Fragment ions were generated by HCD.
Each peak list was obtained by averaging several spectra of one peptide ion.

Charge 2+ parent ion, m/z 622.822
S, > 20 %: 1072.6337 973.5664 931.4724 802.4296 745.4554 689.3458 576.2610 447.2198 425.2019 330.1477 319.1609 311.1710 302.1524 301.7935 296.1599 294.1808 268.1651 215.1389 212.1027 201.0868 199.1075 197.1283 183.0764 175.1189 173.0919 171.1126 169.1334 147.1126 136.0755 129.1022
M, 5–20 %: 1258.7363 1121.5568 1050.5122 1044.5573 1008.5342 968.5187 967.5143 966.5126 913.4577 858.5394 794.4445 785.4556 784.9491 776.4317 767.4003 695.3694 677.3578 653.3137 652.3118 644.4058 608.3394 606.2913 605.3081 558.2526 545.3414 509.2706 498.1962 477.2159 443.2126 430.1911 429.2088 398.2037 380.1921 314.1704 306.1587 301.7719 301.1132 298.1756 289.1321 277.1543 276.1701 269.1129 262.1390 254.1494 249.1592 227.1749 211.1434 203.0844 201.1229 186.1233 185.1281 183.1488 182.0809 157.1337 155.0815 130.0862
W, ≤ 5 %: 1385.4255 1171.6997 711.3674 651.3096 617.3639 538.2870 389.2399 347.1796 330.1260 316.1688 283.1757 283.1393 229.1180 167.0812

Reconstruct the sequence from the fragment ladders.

Precursor at m/z 622.822 and 2+, hence neutral mass 1243.629 Da.

y ions read from the C-terminal end; the starting point is water plus a proton (19.018):
y1 147.1126: +128.0948 = K
y2 262.1390: +115.0264 = D
y3 319.1609: +57.0219 = G
y4 447.2198: +128.0589 = Q
y5 576.2610: +129.0412 = E
y6 689.3458: +113.0848 = L/I
y7 802.4296: +113.0838 = L/I
y8 931.4724: +129.0428 = E
y9 1044.5573: +113.0849 = L/I
Between the last y ion and the whole peptide (MH+): 200.08 = a mass that would fit A + E, or C + P

Reading from the N-terminal end, the b series starts at a proton (1.007):
b2 201.0868: +200.0795 = a mass that would fit A + E, or C + P
b3 314.1704: +113.0836 = L/I
b4 443.2126: +129.0422 = E

The steps fix {200.0795}LELLEQGDK, where a mass stands for residues that they leave open. L stands for leucine or isoleucine, which have the same mass.

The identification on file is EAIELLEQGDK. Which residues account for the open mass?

EA weighs 200.080, for the gap of 200.0795.
Peptide mass: 1243.630 Da (calculated).

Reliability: near certain
Ions assigned:
147.1126 → y1 +K
262.1390 → y2 +D
319.1609 → y3 +G
447.2198 → y4 +Q
576.2610 → y5 +E
689.3458 → y6 +L
802.4296 → y7 +L
931.4724 → y8 +E
1044.5573 → y9 +I
201.0868 → b2 +EA
314.1704 → b3 +I
443.2126 → b4 +E
129.1022 → y1-H2O
130.0862 → y1-NH3
429.2088 → y4-H2O
430.1911 → y4-NH3
558.2526 → y5-H2O
913.4577 → y8-H2O
183.0764 → b2-H2O
296.1599 → b3-H2O
425.2019 → b4-H2O
538.2870 → b5-H2O
173.0919 → a2
301.1132 → internal QGD